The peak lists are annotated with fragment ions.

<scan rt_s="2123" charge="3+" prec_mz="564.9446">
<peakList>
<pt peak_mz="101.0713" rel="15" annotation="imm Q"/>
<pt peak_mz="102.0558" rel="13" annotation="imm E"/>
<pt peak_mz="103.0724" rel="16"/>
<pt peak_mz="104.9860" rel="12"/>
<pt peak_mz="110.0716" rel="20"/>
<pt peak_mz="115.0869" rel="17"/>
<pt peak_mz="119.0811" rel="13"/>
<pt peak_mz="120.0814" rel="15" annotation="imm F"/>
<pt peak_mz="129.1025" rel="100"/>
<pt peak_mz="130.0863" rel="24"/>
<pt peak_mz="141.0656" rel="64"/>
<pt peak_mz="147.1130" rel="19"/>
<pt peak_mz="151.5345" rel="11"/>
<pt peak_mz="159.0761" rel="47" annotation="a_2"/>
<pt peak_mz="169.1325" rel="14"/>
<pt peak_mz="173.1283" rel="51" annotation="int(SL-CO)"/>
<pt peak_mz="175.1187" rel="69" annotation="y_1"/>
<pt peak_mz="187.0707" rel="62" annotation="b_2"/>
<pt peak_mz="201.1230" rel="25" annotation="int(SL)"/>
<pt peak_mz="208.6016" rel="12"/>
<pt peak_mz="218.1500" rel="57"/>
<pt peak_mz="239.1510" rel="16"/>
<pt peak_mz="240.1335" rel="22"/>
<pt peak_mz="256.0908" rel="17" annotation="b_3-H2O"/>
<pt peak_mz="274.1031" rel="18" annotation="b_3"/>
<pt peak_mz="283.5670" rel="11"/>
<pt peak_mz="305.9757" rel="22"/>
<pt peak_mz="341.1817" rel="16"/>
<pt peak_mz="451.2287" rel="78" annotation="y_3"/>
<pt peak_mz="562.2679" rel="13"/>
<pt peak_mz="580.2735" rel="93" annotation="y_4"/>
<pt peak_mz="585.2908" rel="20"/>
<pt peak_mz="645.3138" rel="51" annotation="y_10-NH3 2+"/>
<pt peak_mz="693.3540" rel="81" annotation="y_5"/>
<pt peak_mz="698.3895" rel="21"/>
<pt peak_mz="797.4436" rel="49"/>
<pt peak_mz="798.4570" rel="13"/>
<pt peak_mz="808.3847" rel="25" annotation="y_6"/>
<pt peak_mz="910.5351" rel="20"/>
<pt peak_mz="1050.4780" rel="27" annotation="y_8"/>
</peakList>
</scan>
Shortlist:
1. ADSLQKNQDLEFER (prob. 0.99)
Monoisotopic mass: 1691.8115 Da
Mass error: +0.3 ppm
Matched intensity: 53%
Protein: Cytoplasmic aconitate hydratase (ACO1, P21399)
Taxon: Homo sapiens

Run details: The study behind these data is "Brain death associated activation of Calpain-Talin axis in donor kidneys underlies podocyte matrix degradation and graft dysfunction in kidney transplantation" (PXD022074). The sample was obtained from Homo sapiens. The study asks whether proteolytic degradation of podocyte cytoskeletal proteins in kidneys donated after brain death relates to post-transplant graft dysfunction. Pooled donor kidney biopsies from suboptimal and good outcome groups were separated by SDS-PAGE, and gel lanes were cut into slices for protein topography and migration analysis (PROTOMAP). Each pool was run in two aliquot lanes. Conditions of this sample: run type: fraction series; material: kidney cortex biopsy, pooled; fraction: gel slice 08. The proteins were cleaved with trypsin. The mass spectrometer was Q Exactive HF.